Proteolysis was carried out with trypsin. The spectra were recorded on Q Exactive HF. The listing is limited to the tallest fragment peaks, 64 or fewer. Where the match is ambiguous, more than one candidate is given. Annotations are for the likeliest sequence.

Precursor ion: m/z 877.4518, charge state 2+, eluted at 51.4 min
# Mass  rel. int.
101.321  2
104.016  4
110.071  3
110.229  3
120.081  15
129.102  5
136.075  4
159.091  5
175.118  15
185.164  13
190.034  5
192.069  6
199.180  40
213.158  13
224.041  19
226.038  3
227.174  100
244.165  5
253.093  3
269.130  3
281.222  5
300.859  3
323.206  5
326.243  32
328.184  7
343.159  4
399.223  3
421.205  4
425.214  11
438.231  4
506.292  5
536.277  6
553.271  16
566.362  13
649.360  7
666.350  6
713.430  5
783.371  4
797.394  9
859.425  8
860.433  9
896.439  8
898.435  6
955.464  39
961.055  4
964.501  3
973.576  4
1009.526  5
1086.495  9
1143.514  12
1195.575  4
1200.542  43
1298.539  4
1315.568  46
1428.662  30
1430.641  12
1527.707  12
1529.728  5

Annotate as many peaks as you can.
* 175.118 = y1
* 425.214 = y3
* 553.271 = y4
* 666.350 = y5
* 797.394 = y6
* 898.435 = y7
* 955.464 = y8
* 1086.495 = y9
* 1143.514 = y10
* 1200.542 = y11
* 1315.568 = y12
* 1428.662 = y13
* 1527.707 = y14
* 227.174 = b2
* 326.243 = b3
* 1298.539 = y12-NH3
* 199.180 = a2
* 185.164 = internal LV-CO
* 213.158 = internal LV
* 328.184 = internal VLD
* 343.159 = internal LDGG
* 136.075 = Y immonium

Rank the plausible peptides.
- ILVLDGGMGTMIQSYR [very high]